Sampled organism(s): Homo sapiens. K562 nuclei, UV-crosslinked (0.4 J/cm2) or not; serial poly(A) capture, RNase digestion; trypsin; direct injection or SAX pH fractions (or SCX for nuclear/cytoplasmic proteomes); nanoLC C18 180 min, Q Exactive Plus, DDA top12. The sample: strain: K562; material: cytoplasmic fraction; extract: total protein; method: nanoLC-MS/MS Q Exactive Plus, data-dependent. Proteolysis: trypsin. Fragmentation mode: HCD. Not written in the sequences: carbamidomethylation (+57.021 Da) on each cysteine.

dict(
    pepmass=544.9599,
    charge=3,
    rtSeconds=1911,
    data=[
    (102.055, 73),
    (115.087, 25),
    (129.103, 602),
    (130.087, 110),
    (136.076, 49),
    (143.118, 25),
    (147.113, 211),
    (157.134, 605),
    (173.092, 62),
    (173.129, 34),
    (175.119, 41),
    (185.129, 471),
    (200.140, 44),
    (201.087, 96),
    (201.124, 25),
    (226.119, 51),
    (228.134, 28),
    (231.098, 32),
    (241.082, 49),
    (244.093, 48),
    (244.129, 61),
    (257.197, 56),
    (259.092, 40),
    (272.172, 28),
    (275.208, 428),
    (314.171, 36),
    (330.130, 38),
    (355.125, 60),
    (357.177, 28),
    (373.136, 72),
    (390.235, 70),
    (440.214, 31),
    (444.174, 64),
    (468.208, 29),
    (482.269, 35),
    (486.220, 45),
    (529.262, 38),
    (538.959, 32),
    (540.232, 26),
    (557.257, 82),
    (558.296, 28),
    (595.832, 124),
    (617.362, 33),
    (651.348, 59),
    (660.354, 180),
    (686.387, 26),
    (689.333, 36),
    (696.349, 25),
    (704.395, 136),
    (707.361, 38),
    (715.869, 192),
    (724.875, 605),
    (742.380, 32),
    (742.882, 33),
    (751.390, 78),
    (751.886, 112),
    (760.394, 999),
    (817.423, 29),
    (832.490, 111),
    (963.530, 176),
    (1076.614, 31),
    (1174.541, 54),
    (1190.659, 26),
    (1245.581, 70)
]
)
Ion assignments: 102.055: Imm-E; 129.103: y1-H2O; 130.087: y1-NH3; 147.113: y1; 157.134: a2; 173.092: int(AE-CO); 185.129: b2; 200.140: int(NI-CO); 201.087: int(AE); 228.134: int(NI); 231.098: int(EE-CO); 241.082: int(EE-H2O); 244.093: int(EN); 244.129: int(DK); 257.197: y2-H2O; 259.092: int(EE); 275.208: y2; 314.171: b3; 330.130: int(AEE); 355.125: int(EEN-H2O); 357.177: int(ENI); 373.136: int(EEN); 390.235: y3; 444.174: int(AEEN); 482.269: y8++; 486.220: int(EENI); 529.262: a5; 538.959: precursor-H2O+++; 540.232: b5-NH3; 557.257: b5; 595.832: y10++; 617.362: y5; 651.348: y11-H2O++; 660.354: y11++; 686.387: y6-H2O; 704.395: y6; 715.869: y12-H2O++; 724.875: y12++; 751.390: y13-H2O++; 751.886: y13-NH3++; 760.394: y13++; 832.490: y7; 963.530: y8; 1076.614: y9; 1190.659: y10
Rank 1: IAEENIMKSNIDKK - firm, 99%
Chemical formula: C69H121N19O24S | Cleavages seen: 12 of 13 | Order not fixed by the main ion series: N10-I11